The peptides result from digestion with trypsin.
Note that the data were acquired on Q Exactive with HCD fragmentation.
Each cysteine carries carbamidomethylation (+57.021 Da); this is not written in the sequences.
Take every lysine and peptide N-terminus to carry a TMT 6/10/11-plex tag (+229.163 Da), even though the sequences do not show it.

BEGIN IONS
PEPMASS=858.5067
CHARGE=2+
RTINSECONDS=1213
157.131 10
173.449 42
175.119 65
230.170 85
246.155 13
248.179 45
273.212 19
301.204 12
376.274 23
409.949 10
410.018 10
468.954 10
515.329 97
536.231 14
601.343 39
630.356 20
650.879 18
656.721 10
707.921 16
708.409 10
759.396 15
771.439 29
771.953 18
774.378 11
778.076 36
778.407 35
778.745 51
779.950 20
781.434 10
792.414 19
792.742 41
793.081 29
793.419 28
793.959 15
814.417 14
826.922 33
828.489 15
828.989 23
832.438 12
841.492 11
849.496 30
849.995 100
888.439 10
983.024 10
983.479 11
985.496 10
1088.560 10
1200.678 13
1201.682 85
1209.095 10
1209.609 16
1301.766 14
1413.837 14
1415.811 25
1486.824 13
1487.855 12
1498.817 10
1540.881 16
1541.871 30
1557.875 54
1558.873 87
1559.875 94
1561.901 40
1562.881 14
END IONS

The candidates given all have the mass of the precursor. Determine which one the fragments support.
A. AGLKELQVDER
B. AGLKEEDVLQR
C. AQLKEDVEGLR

AGLKEEDVLQR, listed as B.

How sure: 0.99
Peak assignments: y1 (175.119), tag ion (230.170), a1 (273.212), b1 (301.204), y4 (515.329), b7 2+ (601.343), y5 (630.356), b8 2+ (650.879), y10 2+ (708.409), y6 (759.396), b10 2+ (771.439), parent-H2O 2+ (849.496), parent-NH3 2+ (849.995), y7 (888.439), b7 (1201.682), b9 (1413.837), y10 (1415.811), b10 (1541.871)